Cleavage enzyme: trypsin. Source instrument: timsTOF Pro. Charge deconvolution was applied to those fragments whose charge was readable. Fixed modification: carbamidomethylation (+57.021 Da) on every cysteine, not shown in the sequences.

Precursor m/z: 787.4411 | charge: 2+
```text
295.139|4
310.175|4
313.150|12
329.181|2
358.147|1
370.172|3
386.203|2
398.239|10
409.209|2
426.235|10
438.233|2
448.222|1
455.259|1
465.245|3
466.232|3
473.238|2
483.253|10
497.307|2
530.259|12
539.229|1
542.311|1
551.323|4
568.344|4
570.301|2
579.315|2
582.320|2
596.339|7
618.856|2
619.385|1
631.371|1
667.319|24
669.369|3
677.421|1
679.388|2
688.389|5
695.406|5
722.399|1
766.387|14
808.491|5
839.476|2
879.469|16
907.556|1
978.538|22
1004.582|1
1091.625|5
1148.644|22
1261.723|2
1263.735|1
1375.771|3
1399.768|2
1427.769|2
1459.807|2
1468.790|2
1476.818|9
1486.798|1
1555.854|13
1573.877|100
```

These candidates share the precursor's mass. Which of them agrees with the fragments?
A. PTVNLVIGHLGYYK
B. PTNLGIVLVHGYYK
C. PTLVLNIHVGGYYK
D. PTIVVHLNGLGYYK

Answer: B

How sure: firm, 99%
Fragment matches: 310.18 (y2), 473.24 (y3), 530.26 (y4), 667.32 (y5), 766.39 (y6), 879.47 (y7), 978.54 (y8), 1091.63 (y9), 1148.64 (y10), 1261.72 (y11), 631.37 (y11^2+), 1375.77 (y12), 688.39 (y12^2+), 1476.82 (y13), 313.15 (b3), 426.24 (b4), 483.25 (b5), 596.34 (b6), 695.41 (b7), 808.49 (b8), 907.56 (b9), 551.32 (b11^2+), 1427.77 (b13), 295.14 (b3-18), 409.21 (b4-17), 465.25 (b5-18), 466.23 (b5-17), 579.32 (b6-17), 398.24 (a4), 455.26 (a5), 568.34 (a6), 1399.77 (a13), 1573.88 (precursor), 329.18 (int TNL), 358.15 (int HGY), 386.20 (int TNLG)